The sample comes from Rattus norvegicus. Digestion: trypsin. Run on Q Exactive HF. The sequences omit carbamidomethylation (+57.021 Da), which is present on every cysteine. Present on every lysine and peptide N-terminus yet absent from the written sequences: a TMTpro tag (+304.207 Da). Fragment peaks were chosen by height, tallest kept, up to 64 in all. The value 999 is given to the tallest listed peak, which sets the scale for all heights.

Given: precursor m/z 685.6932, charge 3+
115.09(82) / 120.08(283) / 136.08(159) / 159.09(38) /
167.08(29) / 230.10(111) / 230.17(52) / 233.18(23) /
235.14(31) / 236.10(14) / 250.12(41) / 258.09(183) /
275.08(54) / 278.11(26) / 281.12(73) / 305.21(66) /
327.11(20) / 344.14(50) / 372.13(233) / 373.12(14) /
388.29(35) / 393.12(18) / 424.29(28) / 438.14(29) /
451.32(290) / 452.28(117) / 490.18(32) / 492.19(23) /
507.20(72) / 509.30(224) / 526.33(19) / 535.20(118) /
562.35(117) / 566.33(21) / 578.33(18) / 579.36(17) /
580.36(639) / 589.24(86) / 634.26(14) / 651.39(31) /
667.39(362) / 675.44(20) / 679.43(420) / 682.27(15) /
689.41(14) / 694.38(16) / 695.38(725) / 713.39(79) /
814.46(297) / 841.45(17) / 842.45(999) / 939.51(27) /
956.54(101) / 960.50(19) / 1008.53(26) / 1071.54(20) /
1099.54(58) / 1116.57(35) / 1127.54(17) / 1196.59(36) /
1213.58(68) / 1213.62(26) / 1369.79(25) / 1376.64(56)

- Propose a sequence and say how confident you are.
  FGWFPCNYVEK
Probability: 0.99

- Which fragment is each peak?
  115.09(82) ? / 120.08(283) imm F / 136.08(159) imm Y / 159.09(38) imm W /
167.08(29) ? / 230.10(111) PC-CO internal / 230.17(52) ? / 233.18(23) ? /
235.14(31) ? / 236.10(14) ? / 250.12(41) NY-CO internal / 258.09(183) PC internal /
275.08(54) CN internal / 278.11(26) NY internal / 281.12(73) ? / 305.21(66) whole tag /
327.11(20) ? / 344.14(50) ? / 372.13(233) PCN internal / 373.12(14) ? /
388.29(35) ? / 393.12(18) ? / 424.29(28) a1 / 438.14(29) CNY internal /
451.32(290) y1 / 452.28(117) b1 / 490.18(32) ? / 492.19(23) ? /
507.20(72) ? / 509.30(224) b2 / 526.33(19) ? / 535.20(118) PCNY internal /
562.35(117) y2-H2O / 566.33(21) ? / 578.33(18) ? / 579.36(17) ? /
580.36(639) y2 / 589.24(86) ? / 634.26(14) PCNYV internal / 651.39(31) ? /
667.39(362) a3 / 675.44(20) ? / 679.43(420) y3 / 682.27(15) ? /
689.41(14) ? / 694.38(16) ? / 695.38(725) b3 / 713.39(79) ? /
814.46(297) a4 / 841.45(17) ? / 842.45(999) b4 / 939.51(27) b5 /
956.54(101) y5 / 960.50(19) ? / 1008.53(26) ? / 1071.54(20) a6 /
1099.54(58) b6 / 1116.57(35) y6 / 1127.54(17) ? / 1196.59(36) y7-NH3 /
1213.58(68) b7 / 1213.62(26) y7 / 1369.79(25) ? / 1376.64(56) b8